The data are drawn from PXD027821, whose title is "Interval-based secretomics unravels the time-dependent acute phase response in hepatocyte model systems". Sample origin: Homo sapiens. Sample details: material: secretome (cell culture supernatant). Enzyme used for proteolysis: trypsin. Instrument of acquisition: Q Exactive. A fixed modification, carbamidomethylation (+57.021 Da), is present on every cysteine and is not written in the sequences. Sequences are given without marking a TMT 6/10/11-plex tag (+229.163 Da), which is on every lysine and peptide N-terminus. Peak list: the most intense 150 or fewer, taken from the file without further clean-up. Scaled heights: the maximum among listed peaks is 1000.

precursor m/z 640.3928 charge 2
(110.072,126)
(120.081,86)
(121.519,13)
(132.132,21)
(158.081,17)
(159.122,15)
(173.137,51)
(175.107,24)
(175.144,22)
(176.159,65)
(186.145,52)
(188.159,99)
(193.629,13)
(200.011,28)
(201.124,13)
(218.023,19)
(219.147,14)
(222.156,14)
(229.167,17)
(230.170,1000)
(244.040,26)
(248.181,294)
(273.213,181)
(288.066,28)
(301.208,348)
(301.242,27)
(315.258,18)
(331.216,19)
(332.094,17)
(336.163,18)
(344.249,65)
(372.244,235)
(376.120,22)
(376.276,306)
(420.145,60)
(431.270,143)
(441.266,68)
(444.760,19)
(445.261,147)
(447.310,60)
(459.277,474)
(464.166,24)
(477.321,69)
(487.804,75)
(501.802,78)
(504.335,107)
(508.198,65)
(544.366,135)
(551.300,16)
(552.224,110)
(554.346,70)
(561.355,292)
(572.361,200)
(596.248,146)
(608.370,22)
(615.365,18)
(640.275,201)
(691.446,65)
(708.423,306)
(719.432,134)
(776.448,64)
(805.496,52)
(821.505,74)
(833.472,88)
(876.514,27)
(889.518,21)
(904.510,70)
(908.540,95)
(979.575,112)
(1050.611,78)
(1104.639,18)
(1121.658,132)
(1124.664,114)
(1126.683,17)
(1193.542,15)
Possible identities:
  AASIFGGAK 99%
Molecular formula: C53[13C]8H100N12[15N]2O15
Calculated mass: 1278.7702 Da
Precursor error: +0.7 ppm
Backbone bonds with an ion: 8 of 8
Protein match: Eukaryotic translation initiation factor 4B (EIF4B, P23588)
Precursor neutral mass: 1278.771 Da
Stretches of unproven order: none
Fragment matches: cleaved tag 230.170, b3 459.277, b1 301.208, y5 708.423, y1 376.276, y4 561.355, b2 372.244, b4 572.361, a1 273.213, a4 544.366, b5 719.432, y8 979.575, y3 504.335, y7 908.540, b7 833.472, immonium F 120.081, y6 821.505, b8 904.510, b4-H2O 554.346, b3-H2O 441.266, a2 344.249, b6 776.448, y2 447.310, a8 876.514, internal-SI 201.124